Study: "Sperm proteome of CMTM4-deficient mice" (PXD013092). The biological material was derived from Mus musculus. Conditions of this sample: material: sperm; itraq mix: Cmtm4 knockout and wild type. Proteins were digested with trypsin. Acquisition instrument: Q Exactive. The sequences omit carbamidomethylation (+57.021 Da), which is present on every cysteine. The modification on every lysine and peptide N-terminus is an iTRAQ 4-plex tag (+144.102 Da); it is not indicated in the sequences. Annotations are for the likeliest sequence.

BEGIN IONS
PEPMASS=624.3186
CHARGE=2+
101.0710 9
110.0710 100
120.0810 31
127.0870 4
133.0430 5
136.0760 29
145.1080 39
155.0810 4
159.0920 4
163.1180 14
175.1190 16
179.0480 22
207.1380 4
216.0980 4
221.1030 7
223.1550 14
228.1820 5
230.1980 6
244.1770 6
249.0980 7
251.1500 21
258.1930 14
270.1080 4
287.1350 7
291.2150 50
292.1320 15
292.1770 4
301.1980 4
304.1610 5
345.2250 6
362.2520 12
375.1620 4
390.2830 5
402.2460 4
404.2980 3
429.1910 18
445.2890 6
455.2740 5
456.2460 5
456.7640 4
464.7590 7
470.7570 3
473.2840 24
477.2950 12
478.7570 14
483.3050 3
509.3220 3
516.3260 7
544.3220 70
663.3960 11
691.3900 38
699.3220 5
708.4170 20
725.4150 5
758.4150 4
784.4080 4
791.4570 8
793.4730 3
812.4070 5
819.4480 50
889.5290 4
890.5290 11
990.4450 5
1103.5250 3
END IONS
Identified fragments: 179.0480 y1, 292.1320 y2, 429.1910 y3, 990.4450 y8, 258.1930 b1, 345.2250 b2, 473.2840 b3, 544.3220 b4, 691.3900 b5, 819.4480 b6, 478.7570 b7^2, 455.2740 b3-18, 230.1980 a1, 445.2890 a3, 516.3260 a4, 663.3960 a5, 791.4570 a6, 216.0980 int(SQ), 223.1550 int(HL-28), 251.1500 int(HL), 287.1350 int(SQA), 101.0710 imm(Q), 110.0710 imm(H), 120.0810 imm(F), 133.0430 imm(C(cam)), 145.1080 cleaved tag
Leading candidate: ISQAFQHLC
ID confidence: almost certain, 99%
Molecular formula: C52[13C]3H86N15[15N]O15S
Calculated mass: 1246.6250 Da
Cleavages seen: 8 of 8
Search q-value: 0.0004
Neutral mass: 1246.623 Da
Peptide ends: one end was not made by the enzyme
Residues the ladder does not order: none